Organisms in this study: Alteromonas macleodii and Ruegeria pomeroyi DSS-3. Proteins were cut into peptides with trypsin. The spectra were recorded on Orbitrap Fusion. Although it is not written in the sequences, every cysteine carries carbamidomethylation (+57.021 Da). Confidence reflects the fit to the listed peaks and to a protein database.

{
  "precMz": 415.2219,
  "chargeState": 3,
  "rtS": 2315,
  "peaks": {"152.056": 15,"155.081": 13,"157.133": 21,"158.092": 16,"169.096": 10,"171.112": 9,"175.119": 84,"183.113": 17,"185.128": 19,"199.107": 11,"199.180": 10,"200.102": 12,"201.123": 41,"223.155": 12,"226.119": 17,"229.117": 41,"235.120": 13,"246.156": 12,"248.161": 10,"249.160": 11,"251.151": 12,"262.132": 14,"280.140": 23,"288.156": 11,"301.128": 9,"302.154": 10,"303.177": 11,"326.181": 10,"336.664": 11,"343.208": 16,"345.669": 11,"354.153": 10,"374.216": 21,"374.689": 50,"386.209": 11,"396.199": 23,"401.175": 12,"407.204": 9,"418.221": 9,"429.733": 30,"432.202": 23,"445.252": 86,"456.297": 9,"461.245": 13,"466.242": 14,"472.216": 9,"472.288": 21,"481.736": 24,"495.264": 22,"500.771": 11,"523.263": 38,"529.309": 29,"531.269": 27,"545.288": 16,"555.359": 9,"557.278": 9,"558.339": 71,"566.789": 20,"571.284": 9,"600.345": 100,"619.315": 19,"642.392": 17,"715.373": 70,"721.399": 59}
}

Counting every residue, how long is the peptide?
11 amino acid residues.

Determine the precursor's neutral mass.
1242.644 Da, the result of (m/z minus 1.00728) times 3.

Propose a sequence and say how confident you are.
DKAAHYLAQAR 0.99

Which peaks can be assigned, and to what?
y4+: 445.252
y1+: 175.119
y5+: 558.339
y6+: 721.399
b5+: 523.263
y7++: 429.733
int. AAH: 280.140
a5+: 495.264
y3+: 374.216
b2-H2O+: 226.119
y1-NH3+: 158.092
b5++: 262.132
y2+: 246.156
y9++: 500.771
Apparently also in the isolation window: IDAGPTVR, charge 2, m/z 414.73; its peaks: b2+ 229.117, y4+ 472.288, y5+ 529.309, y6+ 600.345, y7+ 715.373